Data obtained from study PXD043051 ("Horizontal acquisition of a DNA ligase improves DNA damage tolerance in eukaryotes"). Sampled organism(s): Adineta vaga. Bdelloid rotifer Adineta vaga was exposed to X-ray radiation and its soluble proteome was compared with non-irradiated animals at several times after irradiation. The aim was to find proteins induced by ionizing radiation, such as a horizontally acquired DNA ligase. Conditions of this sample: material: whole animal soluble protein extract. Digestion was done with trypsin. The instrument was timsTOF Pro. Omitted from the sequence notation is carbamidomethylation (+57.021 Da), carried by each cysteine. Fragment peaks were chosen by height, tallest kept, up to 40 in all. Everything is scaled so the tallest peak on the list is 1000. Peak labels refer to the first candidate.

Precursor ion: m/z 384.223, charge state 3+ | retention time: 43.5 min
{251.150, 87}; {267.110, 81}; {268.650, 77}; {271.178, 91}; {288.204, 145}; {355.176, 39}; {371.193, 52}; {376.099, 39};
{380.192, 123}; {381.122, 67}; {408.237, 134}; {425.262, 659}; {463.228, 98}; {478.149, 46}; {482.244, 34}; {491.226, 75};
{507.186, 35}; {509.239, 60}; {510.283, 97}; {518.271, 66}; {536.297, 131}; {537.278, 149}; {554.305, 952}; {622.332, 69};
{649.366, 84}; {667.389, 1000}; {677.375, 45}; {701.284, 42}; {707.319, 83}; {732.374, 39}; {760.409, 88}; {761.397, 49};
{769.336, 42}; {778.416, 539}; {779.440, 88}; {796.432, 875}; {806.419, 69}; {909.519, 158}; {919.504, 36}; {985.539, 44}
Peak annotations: int(HL) 251.150 | int(EH) 267.110 | y4-H2O^2+ 268.650 | y2-NH3 271.178 | y2 288.204 | int(QLE) 371.193 | int(LEH) 380.192 | y3-NH3 408.237 | y3 425.262 | int(ELEH) 509.239 | y8-H2O^2+ 510.283 | y4-H2O 536.297 | y4-NH3 537.278 | y4 554.305 | y5 667.389 | y6-H2O 778.416 | y6 796.432 | y7 909.519
Likeliest peptide: LQLELEHLR
Reliability: near certain, 99%
Formula: C51H87N15O15; Calculated monoisotopic mass: 1149.6506 Da; Matched intensity: 81%; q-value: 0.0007; Measured neutral mass: 1149.647 Da